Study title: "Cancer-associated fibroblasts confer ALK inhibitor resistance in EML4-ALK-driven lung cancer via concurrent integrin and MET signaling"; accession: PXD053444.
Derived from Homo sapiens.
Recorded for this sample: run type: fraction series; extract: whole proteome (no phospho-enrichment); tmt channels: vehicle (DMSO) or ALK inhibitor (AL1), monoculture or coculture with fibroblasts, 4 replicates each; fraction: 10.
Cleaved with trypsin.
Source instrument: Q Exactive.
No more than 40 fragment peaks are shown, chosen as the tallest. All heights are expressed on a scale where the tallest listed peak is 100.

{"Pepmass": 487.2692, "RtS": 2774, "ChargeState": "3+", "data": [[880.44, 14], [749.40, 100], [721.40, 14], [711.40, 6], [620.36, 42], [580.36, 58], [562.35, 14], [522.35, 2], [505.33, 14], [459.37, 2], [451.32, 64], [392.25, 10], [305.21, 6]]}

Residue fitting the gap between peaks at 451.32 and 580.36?
The gap amounts to 129.04; the matching residue is glutamate (E) at residue mass 129.04.

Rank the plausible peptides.
[TMTpro]-SLDEMEK[TMTpro]
Conf.: 99%

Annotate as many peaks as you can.
749.40 b4; 451.32 y1; 580.36 y2; 620.36 b3; 562.35 y2-H2O; 721.40 a4; 880.44 b5; 505.33 b2; 392.25 b1; 711.40 y3; 305.21 whole tag